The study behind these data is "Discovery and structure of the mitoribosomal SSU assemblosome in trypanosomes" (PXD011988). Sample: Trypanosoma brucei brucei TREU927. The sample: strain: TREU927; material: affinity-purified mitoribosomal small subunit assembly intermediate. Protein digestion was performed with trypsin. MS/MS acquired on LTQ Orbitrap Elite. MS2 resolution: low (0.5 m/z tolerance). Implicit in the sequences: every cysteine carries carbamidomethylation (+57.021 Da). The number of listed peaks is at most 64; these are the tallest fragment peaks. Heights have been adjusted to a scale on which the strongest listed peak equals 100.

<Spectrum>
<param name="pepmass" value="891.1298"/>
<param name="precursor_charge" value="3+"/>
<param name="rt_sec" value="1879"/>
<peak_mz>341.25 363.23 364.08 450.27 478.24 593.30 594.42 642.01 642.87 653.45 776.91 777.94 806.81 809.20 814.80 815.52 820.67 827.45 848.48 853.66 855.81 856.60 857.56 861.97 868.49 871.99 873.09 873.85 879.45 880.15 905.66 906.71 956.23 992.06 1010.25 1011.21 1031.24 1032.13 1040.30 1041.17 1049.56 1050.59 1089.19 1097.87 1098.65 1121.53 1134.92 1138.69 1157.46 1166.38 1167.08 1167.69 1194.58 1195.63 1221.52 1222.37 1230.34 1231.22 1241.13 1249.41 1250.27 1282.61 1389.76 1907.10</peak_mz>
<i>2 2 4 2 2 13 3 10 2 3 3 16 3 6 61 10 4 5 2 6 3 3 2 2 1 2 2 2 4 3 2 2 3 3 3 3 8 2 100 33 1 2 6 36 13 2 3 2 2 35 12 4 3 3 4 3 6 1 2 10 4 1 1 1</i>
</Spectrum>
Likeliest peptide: LVQHDPATVVTLDSQREELHLDR
ID confidence: firm, 99%
Other contenders: nothing close
PTMs: none; Backbone bonds with an ion: 11 of 22; Protein match: Kinetoplast ribosomal PPR-repeat containing protein 3 (Tb04.3I12.210, Q583F7); Residues: 121-143; Species: Trypanosoma brucei; Observed mass: 2670.368 Da
Peaks accounted for:
- b3, 341.25
- a4, 450.27
- b4, 478.24
- b5, 593.30
- b5 M+1, 594.42
- y10^2, 642.01
- y5, 653.45
- y20^3, 777.94
- y21-H2O^3 or y21-NH3^3, 814.80
- y21^3, 820.67
- y22^3, 853.66
- y14^2, 855.81
- y16^2, 956.23
- b18^2, 1010.25
- y18-H2O^2, 1031.24
- y18^2, 1040.30
- y19^2, 1097.87
- y20^2, 1166.38
- y9, 1195.63
- y21^2, 1230.34
- b22^2, 1249.41
- b13, 1389.76